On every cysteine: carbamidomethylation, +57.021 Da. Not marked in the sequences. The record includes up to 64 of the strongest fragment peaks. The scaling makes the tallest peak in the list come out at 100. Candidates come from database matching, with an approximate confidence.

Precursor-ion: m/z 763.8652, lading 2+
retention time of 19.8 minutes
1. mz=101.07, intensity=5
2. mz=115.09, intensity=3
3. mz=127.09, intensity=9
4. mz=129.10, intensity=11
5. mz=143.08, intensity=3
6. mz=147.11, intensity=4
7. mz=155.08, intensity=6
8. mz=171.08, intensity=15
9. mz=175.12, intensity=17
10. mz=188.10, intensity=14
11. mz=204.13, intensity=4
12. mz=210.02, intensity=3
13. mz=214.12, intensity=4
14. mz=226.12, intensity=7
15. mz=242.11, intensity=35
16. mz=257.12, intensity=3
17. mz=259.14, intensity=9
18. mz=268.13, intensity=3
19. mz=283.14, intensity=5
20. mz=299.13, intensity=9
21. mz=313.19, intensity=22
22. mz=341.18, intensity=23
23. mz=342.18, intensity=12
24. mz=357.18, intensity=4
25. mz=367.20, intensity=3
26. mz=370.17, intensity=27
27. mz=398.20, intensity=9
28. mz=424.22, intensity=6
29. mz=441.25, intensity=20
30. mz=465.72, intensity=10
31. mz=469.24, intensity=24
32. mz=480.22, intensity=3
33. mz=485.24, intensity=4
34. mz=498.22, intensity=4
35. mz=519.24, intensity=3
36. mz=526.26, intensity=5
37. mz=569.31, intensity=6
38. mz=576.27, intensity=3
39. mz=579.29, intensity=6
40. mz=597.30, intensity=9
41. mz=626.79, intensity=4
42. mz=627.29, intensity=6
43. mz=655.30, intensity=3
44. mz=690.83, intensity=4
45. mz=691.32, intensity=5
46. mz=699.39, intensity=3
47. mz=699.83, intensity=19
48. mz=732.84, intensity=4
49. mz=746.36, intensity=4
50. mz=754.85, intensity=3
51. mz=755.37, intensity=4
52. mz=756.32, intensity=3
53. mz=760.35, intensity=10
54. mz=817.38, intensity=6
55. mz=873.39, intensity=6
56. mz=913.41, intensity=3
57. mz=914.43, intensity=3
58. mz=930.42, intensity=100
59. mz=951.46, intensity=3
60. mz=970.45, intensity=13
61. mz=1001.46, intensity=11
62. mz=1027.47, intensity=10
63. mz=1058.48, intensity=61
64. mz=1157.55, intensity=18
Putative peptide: GAP[+15.9949]GAVGAP[+15.9949]GP[+15.9949]AGATGDR (0.65)
Observed mass: 1525.716 Da
Peak identities:
y1	175.12
y6	576.27
y8	760.35
y9	817.38
y10	930.42
y10(2+)	465.72
y11	1001.46
y12	1058.48
y13	1157.55
y16(2+)	699.83
b3	242.11
b4	299.13
b5	370.17
b6	469.24
b7	526.26
b8	597.30
y10-17	913.41
y16-18(2+)	690.83
y16-17(2+)	691.32
a2	101.07
a3	214.12
a5	342.18
a6	441.25
internal P[+15.9949]G-28	143.08
internal P[+15.9949]G	171.08
internal P[+15.9949]GAV	341.18
internal P[+15.9949]GAVG	398.20

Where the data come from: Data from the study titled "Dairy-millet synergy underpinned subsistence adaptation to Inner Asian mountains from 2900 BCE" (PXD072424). The sample was prepared from Homo sapiens. Sample details: material: dental calculus; extract: EDTA demineralization, FASP tryptic digest. The digesting enzyme was trypsin. Analysis was carried out on Q Exactive HF.